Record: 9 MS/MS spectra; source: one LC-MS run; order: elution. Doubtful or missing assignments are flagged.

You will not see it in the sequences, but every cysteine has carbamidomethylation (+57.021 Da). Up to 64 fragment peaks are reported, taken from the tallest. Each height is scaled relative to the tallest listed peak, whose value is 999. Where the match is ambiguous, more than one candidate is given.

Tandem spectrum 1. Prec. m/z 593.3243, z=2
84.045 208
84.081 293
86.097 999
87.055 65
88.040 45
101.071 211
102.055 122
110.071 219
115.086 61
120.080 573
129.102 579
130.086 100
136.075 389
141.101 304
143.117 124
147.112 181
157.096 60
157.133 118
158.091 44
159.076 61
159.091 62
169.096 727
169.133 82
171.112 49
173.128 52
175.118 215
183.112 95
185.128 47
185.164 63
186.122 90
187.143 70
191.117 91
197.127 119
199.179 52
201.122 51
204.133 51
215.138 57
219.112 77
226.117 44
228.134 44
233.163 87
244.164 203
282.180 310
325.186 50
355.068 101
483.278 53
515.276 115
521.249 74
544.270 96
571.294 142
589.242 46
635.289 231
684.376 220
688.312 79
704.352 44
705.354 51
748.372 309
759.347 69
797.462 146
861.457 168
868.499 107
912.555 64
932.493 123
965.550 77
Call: GVPAIINAM(+15.99)QR - 0.99
Explained intensity: 46%
Labelled peaks:
y1: 175.118
y4: 521.249
y5: 635.289
y6: 748.372
y7: 861.457
y8: 932.493
y9^2: 515.276
b2: 157.096
b4: 325.186
y1-NH3: 158.091
y5-CH4SO: 571.294
y6-CH4SO: 684.376
y7-CH4SO: 797.462
y8-CH4SO: 868.499
y9-CH4SO: 965.550
y9-CH4SO^2: 483.278
a2: 129.102
internal PAI: 282.180
immonium Q-NH3: 84.045
immonium L/I: 86.097
immonium N: 87.055
immonium Q: 101.071

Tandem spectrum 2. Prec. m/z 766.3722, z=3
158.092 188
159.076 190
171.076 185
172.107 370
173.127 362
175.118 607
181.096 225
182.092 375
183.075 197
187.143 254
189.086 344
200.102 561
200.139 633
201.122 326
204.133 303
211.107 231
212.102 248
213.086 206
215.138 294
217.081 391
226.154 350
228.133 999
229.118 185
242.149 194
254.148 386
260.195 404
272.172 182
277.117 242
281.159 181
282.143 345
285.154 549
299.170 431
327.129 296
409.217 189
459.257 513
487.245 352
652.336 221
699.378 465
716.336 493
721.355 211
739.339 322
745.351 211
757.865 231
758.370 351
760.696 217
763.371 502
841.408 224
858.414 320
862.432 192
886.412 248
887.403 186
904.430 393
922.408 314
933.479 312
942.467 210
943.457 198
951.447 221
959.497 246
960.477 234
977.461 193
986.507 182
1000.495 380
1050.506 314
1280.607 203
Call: QAVQTDNFETLKEQM(+15.99)EELK - 0.90
Explained intensity: 25%
Labelled peaks:
y2: 260.195
y7: 922.408
y8: 1050.506
b2: 200.102
b3: 299.170
y7-CH4SO: 858.414
y8-CH4SO: 986.507
b2-H2O: 182.092
b2-NH3: 183.075
b3-H2O: 281.159
b3-NH3: 282.143
b4-H2O: 409.217
b7-H2O: 739.339
b8-H2O: 886.412
a2: 172.107
precursor-NH3^3: 760.696

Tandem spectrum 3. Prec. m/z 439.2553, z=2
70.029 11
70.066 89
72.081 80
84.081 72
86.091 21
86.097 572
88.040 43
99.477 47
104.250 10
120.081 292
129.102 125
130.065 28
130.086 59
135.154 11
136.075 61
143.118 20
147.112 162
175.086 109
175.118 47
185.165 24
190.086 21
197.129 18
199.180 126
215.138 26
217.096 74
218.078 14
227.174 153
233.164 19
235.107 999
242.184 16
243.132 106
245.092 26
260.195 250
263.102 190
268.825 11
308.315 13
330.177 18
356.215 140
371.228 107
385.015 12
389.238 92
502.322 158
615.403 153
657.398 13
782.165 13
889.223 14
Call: DFLIELK - 0.99
Explained intensity: 83%
Labelled peaks:
y1: 147.112
y2: 260.195
y3: 389.238
y4: 502.322
y5: 615.403
b2: 263.102
y1-H2O: 129.102
y1-NH3: 130.086
y2-H2O: 242.184
y3-H2O: 371.228
b2-H2O: 245.092
a1: 88.040
a2: 235.107
internal LI-CO: 199.180
internal IE-CO: 215.138
internal LI: 227.174
internal IE: 243.132
internal LIE: 356.215
immonium K-NH3: 84.081
immonium L/I: 86.097
immonium F: 120.081

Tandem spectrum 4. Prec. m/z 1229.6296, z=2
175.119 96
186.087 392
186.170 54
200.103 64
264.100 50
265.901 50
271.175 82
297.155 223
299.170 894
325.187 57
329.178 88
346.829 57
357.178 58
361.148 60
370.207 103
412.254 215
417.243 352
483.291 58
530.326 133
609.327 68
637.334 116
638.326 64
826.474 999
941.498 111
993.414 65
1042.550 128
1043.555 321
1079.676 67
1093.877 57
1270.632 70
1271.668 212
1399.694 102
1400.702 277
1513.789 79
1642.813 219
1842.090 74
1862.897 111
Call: NAILANGYEIEDITDPAQIAQAK - 0.90
Explained intensity: 64%
Labelled peaks:
y4: 417.243
y5: 530.326
y8: 826.474
y9: 941.498
y10: 1042.550
y13: 1399.694
b2: 186.087
b3: 299.170
b4: 412.254
b5: 483.291
y3-NH3: 329.178
b7-NH3: 637.334
a3: 271.175
internal AQ: 200.103
internal PAQ: 297.155

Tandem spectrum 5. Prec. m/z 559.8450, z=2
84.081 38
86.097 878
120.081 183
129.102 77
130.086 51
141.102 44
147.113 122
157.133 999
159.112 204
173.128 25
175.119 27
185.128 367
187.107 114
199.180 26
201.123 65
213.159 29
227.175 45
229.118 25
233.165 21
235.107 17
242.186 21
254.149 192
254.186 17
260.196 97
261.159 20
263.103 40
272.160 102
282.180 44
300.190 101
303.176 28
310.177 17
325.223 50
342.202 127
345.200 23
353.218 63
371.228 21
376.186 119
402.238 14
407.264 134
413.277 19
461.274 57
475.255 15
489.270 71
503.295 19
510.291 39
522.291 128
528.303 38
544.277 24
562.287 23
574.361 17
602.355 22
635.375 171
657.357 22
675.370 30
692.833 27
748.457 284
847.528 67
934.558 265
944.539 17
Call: ALSVLLDFLK - 0.99
Explained intensity: 90%
Labelled peaks:
y1: 147.113
y2: 260.196
y3: 407.264
y4: 522.291
y5: 635.375
y6: 748.457
y7: 847.528
y8: 934.558
b2: 185.128
b3: 272.160
b4: 371.228
y1-H2O: 129.102
y1-NH3: 130.086
y2-H2O: 242.186
b3-H2O: 254.149
b4-H2O: 353.218
a2: 157.133
internal SV-CO: 159.112
internal LS-CO: 173.128
internal SV: 187.107
internal LL-CO: 199.180
internal LS: 201.123
internal VL: 213.159
internal LL: 227.175
internal LD: 229.118
internal FL-CO: 233.165
internal DF-CO: 235.107
internal FL: 261.159
internal DF: 263.103
internal LSV-H2O: 282.180
internal LSV: 300.190
internal LLD: 342.202
internal LDF: 376.186
internal LSVL: 413.277
internal LLDF: 489.270
immonium K-NH3: 84.081
immonium L/I: 86.097
immonium F: 120.081

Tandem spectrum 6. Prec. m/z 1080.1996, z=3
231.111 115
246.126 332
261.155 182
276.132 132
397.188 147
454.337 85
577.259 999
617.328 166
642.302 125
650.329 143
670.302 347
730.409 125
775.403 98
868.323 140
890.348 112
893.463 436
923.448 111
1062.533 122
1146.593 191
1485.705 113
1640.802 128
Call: CLPPAMPGVTFLSGGISEEDSSIYLNEINK - 0.60
Labelled peaks:
y2: 261.155
y5: 617.328
y6: 730.409
y7: 893.463
b6: 670.302
b9: 923.448
b15: 1485.705
a2: 246.126
internal PPAM: 397.188

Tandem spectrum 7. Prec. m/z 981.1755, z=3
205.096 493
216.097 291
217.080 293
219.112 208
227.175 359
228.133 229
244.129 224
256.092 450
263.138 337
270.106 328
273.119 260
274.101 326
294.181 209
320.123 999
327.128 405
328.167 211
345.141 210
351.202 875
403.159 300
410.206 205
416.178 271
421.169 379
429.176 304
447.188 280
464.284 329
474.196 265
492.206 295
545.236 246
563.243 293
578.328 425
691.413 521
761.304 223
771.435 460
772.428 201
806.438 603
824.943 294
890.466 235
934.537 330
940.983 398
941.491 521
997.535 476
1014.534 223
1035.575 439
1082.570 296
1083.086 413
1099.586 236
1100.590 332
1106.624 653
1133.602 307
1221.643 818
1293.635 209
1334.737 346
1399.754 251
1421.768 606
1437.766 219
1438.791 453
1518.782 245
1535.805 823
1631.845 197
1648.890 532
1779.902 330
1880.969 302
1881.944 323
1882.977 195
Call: FGDTAANTGILTMLNSLDATKDINIGFK - 0.99
Explained intensity: 73%
Labelled peaks:
y2: 294.181
y3: 351.202
y4: 464.284
y5: 578.328
y6: 691.413
y7: 806.438
y8: 934.537
y9: 1035.575
y10: 1106.624
y11: 1221.643
y12: 1334.737
y13: 1421.768
y14: 1535.805
y15: 1648.890
y15^2: 824.943
y16: 1779.902
y16^2: 890.466
y17: 1880.969
y17^2: 940.983
y18^2: 997.535
y20^2: 1082.570
b2: 205.096
b3: 320.123
b4: 421.169
b5: 492.206
b6: 563.243
y14-NH3: 1518.782
y15-NH3: 1631.845
b4-H2O: 403.159
b5-H2O: 474.196
b6-H2O: 545.236
b8-NH3: 761.304
internal NT: 216.097
internal DT: 217.080
internal IL: 227.175
internal LN: 228.133
internal KD: 244.129
internal GDT-H2O: 256.092
internal NTG: 273.119
internal GDT: 274.101
internal GDTA: 345.141
y17^2 isotope: 941.491

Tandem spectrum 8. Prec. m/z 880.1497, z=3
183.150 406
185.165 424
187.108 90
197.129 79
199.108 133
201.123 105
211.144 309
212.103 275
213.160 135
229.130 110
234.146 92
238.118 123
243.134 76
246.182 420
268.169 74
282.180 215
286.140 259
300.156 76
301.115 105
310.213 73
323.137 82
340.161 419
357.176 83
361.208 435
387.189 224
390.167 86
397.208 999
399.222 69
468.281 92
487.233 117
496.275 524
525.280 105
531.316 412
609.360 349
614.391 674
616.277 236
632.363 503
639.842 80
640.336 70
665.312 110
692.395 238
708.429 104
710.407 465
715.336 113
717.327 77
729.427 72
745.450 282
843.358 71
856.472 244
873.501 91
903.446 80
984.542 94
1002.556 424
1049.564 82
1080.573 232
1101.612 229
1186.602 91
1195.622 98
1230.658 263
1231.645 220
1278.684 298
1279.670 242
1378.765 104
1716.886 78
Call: VIPIADVLTPNQFEVEQLTGIDVK - 0.99
Explained intensity: 57%
Labelled peaks:
y2: 246.182
y3: 361.208
y5: 531.316
y6: 632.363
y7: 745.450
y8: 873.501
y9: 1002.556
y10: 1101.612
y11: 1230.658
y15: 1716.886
b2: 213.160
b3: 310.213
b6: 609.360
b7: 708.429
y8-NH3: 856.472
y9-H2O: 984.542
a2: 185.165
internal PIA: 282.180
internal ADV: 286.140
internal IAD: 300.156
internal PNQ: 340.161
internal VEQ: 357.176
internal TGID: 387.189
internal PIAD: 397.208
internal IADV: 399.222
internal PNQF: 487.233
internal PIADV: 496.275
internal PNQFE: 616.277

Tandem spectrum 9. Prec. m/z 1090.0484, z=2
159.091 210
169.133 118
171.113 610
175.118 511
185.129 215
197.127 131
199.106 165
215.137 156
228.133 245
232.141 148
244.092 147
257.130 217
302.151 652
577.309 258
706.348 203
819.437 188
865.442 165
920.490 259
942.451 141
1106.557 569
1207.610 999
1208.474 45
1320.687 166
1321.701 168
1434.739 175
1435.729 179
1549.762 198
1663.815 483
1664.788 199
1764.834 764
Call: AVMITNDNITWTIETLMGR - 0.99
Explained intensity: 82%
Labelled peaks:
y1: 175.118
y2: 232.141
y5: 577.309
y6: 706.348
y7: 819.437
y8: 920.490
y9: 1106.557
y10: 1207.610
y11: 1320.687
y12: 1434.739
y13: 1549.762
y14: 1663.815
y15: 1764.834
b2: 171.113
b3: 302.151
internal IT-H2O: 197.127
internal IT: 215.137
internal NI: 228.133
immonium W: 159.091
y11 isotope: 1321.701

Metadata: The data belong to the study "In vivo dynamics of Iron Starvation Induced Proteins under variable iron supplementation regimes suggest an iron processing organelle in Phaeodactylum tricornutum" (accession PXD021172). Sample origin: Phaeodactylum tricornutum. The study follows the in vivo localisation of fluorescently tagged iron starvation induced proteins in the diatom Phaeodactylum tricornutum under different iron sources and iron status. A global proteomic analysis compared iron-deficient cells with iron-deficient cells exposed to the siderophore-analogue gallium-desferrichrome (Ga(III)-DFCH) to identify cellular responses to siderophores. Conditions of this sample: material: cells. Peptides were generated by digestion with trypsin. Instrument: Q Exactive Plus.